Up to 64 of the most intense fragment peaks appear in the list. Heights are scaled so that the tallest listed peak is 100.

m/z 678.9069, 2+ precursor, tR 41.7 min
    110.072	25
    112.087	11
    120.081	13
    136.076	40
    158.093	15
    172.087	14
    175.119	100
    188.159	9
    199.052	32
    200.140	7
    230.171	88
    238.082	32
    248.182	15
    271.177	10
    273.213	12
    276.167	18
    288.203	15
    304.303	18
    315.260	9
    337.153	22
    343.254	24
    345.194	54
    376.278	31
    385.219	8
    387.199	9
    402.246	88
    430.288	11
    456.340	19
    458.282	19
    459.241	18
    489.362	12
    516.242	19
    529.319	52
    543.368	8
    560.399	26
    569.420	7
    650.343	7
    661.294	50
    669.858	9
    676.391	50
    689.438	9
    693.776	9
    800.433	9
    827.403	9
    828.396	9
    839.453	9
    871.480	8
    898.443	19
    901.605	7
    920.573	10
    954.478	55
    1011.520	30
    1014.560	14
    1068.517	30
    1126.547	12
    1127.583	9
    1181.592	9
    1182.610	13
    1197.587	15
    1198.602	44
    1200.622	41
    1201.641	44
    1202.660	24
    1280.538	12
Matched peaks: 175.119 [y1] | 288.203 [y2] | 1014.560 [y9] | 343.254 [b1] | 456.340 [b2] | 569.420 [b3] | 158.093 [y1-NH3] | 271.177 [y2-NH3] | 315.260 [a1] | 112.087 [immonium R-NH3] | 230.171 [whole tag]
Candidates: {"(tmt)-LLLGQEEGLR": "90%"}
Elemental formula: C57[13C]4H106N15[15N]O18
Monoisotopic mass: 1355.7976 Da
Precursor mass error: +1.2 ppm
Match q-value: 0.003
Stretches of unproven order: G4-G8

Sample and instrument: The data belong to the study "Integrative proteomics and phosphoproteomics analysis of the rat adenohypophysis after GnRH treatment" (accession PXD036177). Species sampled: Rattus norvegicus. Recorded for this sample: material: adenohypophysis; multiplexed conditions: negative control and GnRH (gonadorelin) treated. Digestion: trypsin. The measurements used Q Exactive HF as the mass spectrometer and HCD for fragmentation.